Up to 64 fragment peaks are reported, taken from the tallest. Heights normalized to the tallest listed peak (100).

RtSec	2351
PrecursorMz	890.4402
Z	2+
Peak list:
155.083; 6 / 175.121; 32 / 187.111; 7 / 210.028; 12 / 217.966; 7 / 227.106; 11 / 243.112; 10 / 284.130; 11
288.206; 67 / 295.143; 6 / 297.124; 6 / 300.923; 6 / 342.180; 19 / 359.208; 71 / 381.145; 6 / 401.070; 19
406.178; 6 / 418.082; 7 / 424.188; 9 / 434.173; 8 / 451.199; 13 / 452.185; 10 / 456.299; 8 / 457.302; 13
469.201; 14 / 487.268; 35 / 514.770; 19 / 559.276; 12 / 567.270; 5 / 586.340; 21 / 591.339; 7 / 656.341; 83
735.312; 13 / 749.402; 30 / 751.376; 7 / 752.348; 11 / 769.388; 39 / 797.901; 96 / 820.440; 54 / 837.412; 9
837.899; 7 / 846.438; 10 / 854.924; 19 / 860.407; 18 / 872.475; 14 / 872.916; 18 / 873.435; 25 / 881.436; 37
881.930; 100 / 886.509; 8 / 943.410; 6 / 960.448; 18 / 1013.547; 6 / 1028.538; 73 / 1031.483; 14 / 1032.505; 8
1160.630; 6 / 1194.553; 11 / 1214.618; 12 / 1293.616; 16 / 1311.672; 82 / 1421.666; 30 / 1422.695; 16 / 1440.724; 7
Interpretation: ANGPEPWHAAYVQPSR
Certainty: 99%
Modifications: none | Chemical formula: C80H114N24O23 | Calculated monoisotopic mass: 1778.8489 Da | Error: +9.5 ppm | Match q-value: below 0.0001
Peak assignments: y1 (175.121) | y3 (359.208) | y4 (487.268) | y5 (586.340) | y6 (749.402) | y7 (820.440) | y9 (1028.538) | y9 2+ (514.770) | y10 (1214.618) | y11 (1311.672) | y11 2+ (656.341) | y12 (1440.724) | y13 2+ (769.388) | y14 2+ (797.901) | y15 2+ (854.924) | b3 (243.112) | b7 (752.348) | b9 (960.448) | b10 (1031.483) | b11 (1194.553) | b12 (1293.616) | b13 (1421.666) | y3-NH3 (342.180) | y12-H2O (1422.695) | b5-H2O (451.199) | b5-NH3 (452.185) | b7-NH3 (735.312) | b9-NH3 (943.410) | precursor-H2O 2+ (881.436) | precursor-NH3 2+ (881.930) | int GP (155.083) | int PE (227.106) | int GPE (284.130)

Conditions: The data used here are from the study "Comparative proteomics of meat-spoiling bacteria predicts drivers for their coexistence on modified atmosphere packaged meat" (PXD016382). Sample conditions: material: bacterial cells; medium: meat simulation medium; time: exponential growth phase. Protease used: trypsin. Instrument: Q Exactive HF-X, HCD.